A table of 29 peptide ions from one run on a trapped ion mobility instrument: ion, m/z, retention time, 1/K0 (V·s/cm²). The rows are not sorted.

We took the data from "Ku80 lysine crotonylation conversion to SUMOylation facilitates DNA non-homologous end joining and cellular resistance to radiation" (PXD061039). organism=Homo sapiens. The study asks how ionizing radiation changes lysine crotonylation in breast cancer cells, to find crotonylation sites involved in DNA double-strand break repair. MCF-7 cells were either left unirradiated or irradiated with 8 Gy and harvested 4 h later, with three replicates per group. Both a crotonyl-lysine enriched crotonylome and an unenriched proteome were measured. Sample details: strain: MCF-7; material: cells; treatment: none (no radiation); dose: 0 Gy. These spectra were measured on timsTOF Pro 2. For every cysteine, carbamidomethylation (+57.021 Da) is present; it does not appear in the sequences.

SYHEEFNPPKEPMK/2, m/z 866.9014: 13.5 min, 1/K0 1.090
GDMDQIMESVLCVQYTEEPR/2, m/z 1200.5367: 78.5 min, 1/K0 1.267
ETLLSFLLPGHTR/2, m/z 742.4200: 69.5 min, 1/K0 1.071
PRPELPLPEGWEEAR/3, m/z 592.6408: 46.1 min, 1/K0 0.821
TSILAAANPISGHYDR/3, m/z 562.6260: 35.2 min, 1/K0 0.872
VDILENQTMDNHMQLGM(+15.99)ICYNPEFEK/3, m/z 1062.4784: 61.4 min, 1/K0 1.069
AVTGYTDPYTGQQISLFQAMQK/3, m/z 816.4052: 65.2 min, 1/K0 1.066
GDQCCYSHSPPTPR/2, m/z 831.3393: 6.4 min, 1/K0 1.064
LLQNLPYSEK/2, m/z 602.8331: 28.4 min, 1/K0 0.936
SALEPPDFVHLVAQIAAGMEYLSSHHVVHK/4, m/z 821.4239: 87.0 min, 1/K0 1.029
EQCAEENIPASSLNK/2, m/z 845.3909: 17.3 min, 1/K0 1.069
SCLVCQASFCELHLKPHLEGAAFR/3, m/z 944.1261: 46.9 min, 1/K0 1.105
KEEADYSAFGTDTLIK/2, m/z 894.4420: 37.8 min, 1/K0 1.121
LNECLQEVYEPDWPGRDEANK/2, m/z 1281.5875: 44.9 min, 1/K0 1.300
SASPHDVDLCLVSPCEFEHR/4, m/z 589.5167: 42.8 min, 1/K0 0.869
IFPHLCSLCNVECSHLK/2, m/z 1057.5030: 37.6 min, 1/K0 1.280
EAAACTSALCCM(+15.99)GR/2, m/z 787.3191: 18.5 min, 1/K0 1.023
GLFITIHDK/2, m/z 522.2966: 27.3 min, 1/K0 0.885
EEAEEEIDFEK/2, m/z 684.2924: 24.6 min, 1/K0 0.967
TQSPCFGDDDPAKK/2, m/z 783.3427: 8.1 min, 1/K0 1.042
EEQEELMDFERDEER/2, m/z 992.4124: 32.6 min, 1/K0 1.154
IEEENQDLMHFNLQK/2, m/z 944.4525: 37.8 min, 1/K0 1.176
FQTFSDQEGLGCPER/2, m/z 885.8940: 31.4 min, 1/K0 1.087
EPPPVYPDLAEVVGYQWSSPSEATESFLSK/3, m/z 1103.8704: 83.2 min, 1/K0 1.174
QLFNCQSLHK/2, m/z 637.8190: 13.5 min, 1/K0 0.949
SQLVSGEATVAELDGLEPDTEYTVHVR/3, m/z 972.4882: 60.7 min, 1/K0 1.128
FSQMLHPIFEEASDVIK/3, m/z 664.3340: 64.2 min, 1/K0 0.893
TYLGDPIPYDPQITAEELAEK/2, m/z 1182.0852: 70.1 min, 1/K0 1.287
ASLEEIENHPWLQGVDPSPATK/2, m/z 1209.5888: 53.7 min, 1/K0 1.316